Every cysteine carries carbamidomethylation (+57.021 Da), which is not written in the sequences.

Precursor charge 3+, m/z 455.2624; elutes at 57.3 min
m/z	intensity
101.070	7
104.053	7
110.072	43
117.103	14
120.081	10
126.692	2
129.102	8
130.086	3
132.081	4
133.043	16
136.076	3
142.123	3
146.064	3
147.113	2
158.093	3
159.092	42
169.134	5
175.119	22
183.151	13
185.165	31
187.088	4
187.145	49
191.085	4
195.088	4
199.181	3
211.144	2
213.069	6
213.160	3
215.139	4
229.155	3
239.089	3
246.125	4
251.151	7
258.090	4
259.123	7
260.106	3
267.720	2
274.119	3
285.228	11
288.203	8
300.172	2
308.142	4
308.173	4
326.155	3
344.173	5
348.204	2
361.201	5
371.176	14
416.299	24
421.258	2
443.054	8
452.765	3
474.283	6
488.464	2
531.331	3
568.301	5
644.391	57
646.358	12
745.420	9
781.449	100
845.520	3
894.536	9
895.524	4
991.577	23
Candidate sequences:
1. IVCPLHGLIWR: 99%
Theoretical neutral mass: 1362.7594 Da; Mass error: +4.3 ppm; Matched intensity: 62%; Bond coverage: 8 of 10; Protein: FprA family A-type flavoprotein (FUT82_13570, A0A0B7GWN0); Neutral mass: 1362.765 Da
Labelled peaks:
110.072,immonium H
133.043,immonium C(cam)
158.093,y1-NH3
159.092,immonium W
175.119,y1
183.151,int PL-CO
185.165,a2
195.088,int HG
211.144,int PL
213.160,b2
251.151,int LH
258.090,int CP
260.106,int VC
300.172,int IW
308.173,int LHG
344.173,y2-NH3
348.204,int PLH
361.201,y2
371.176,int CPL
421.258,int LHGL
474.283,y3
644.391,y5
781.449,y6
894.536,y7
991.577,y8

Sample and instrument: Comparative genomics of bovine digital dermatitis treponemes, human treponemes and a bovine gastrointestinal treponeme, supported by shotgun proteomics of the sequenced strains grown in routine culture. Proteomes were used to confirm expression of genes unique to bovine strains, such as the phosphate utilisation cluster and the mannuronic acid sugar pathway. Sample conditions: material: cell pellet. enzyme=trypsin. Mass spectrometer used: Q Exactive.